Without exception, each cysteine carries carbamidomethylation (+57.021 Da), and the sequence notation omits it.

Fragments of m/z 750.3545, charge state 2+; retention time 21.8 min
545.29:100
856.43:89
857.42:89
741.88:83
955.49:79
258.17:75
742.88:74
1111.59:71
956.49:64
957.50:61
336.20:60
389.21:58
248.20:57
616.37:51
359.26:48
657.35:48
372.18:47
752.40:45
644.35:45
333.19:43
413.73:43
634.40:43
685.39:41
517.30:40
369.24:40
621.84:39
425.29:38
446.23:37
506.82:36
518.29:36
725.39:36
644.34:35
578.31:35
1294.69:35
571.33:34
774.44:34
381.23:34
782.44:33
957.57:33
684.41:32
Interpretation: WAMGVVMFTGGDTK (very high)
Chemical formula: C67H102N16O19S2
Monoisotopic mass: 1498.6949 Da
Mass error: -0.3 ppm
Explained intensity: 43%
Bond coverage: 9 of 13
Neutral mass: 1498.694 Da
Residues whose order the peaks leave open: T9-D12, T13-K14
Assigned peaks: 248.20 = y2, 578.31 = y6, 725.39 = y7, 856.43 = y8, 955.49 = y9, 1111.59 = y11, 621.84 = y12++, 657.35 = y13++, 258.17 = b2, 389.21 = b3, 446.23 = b4, 545.29 = b5, 644.35 = b6, 517.30 = a5, 616.37 = a6

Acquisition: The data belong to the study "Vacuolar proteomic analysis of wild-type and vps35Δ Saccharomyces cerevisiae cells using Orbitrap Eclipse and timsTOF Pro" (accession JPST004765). Sampled organism(s): Saccharomyces cerevisiae. Label-free proteomics of vacuoles isolated from wild-type and vps35Δ (retromer-deficient) Saccharomyces cerevisiae BY4741 cells harvested at stationary phase. The aim is to identify retromer cargoes that accumulate on vacuoles when retromer fails and that promote vacuolar membrane curvature linked to lipid droplet degradation. Recorded for this sample: strain: BY4741; material: isolated vacuoles; genotype: vps35 deletion; time: stationary phase. Proteins were digested with trypsin. Fragment tolerance: 0.5 m/z.